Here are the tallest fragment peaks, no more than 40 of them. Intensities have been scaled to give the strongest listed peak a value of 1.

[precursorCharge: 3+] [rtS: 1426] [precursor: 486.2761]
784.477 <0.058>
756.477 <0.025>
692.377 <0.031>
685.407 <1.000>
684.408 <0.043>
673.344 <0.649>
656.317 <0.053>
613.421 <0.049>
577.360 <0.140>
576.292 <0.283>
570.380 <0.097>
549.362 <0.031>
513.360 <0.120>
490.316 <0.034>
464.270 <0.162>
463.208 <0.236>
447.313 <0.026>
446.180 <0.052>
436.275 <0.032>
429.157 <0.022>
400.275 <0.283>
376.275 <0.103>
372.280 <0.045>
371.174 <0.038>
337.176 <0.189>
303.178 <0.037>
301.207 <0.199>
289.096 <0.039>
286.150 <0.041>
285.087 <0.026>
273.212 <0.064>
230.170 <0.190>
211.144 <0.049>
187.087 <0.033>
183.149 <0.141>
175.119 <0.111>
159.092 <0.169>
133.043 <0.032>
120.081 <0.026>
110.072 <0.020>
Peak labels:
  175.119 y1 +R
  303.178 y2 +Q
  463.208 y3 +C[Carbamidomethyl]
  576.292 y4 +L
  673.344 y5 +P
  337.176 y5 2+
  301.207 b1 +[TMT6plex]-A
  400.275 b2 +V
  513.360 b3 +L
  570.380 b4 +G
  685.407 b5 +D
  784.477 b6 +V
  286.150 y2-NH3
  446.180 y3-NH3
  656.317 y5-NH3
  273.212 a1
  372.280 a2
  756.477 a6
  183.149 int PL-CO
  211.144 int PL
  289.096 int C[Carbamidomethyl]Q
  371.174 int PLC[Carbamidomethyl]
  133.043 imm(C(cam))
  230.170 whole tag
Plausible peptides:
1) [TMT6plex]-AVLGDVPLC[Carbamidomethyl]QR (confident, 99%)
Mods: a TMT 6/10/11-plex tag on the N-terminus and carbamidomethylation on C9; Elemental formula: C60[13C]4H110N17[15N]O18S; Calculated mass: 1455.8071 Da; Share of listed intensity explained: 81%; Order not shown by the fragments: none

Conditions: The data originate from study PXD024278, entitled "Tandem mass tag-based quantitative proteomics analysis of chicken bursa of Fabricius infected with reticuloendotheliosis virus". Sample origin: Gallus gallus. The sample: strain: specific-pathogen-free chicken; material: bursa of Fabricius; fraction: 8. Cleaved with trypsin. Measured on Q Exactive Plus (HCD).